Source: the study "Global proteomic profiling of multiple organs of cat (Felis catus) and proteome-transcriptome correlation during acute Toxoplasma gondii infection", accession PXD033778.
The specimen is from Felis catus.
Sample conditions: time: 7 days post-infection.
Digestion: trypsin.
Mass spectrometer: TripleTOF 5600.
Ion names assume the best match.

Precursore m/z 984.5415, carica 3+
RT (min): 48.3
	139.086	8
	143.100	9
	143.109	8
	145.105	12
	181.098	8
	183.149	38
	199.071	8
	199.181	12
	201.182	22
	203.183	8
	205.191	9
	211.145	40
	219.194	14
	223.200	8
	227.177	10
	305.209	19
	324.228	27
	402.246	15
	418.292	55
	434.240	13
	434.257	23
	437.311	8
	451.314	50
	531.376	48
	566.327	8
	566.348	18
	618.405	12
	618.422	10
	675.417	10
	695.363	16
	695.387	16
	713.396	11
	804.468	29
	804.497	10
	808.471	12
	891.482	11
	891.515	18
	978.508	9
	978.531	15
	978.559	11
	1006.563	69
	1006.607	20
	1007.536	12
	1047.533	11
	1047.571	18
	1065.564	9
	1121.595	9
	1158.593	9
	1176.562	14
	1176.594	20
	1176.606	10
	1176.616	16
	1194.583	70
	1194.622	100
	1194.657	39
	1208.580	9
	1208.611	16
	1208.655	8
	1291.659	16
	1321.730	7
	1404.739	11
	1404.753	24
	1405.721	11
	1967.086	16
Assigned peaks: intact tag 305.21, int. PIL 324.23, b1 418.29, int. PILL 437.31, y1 451.31, b2 531.38, y2 566.35, b3 618.41, b4 675.42, y3 695.39, b5 804.47, y4 808.47, b6 891.52, b7 978.53, y15-H2O 2+ 978.56, y6 1006.56, b8-H2O 1047.57, b8 1065.56, y7 1121.60, y19-H2O 2+ 1158.59, b9-H2O 1176.61, b9 1194.62, y8 1208.61, b10 1291.66, y9 1321.73, b11 1404.75
First choice: [iTRAQ8plex]-LISGESSSEPILLLSDPTLEDK[iTRAQ8plex]
Estimated confidence: confident, 99%
Chemical formula: C116[13C]14H219N29[15N]2O45; Monoisotopic mass: 2950.6212 Da; Precursor error: -6.3 ppm; Explained intensity: 52%; From protein: Collagen type XXVIII alpha 1 chain (COL28A1, A0ABI7WG28); Order not fixed by the main ion series: P17-T18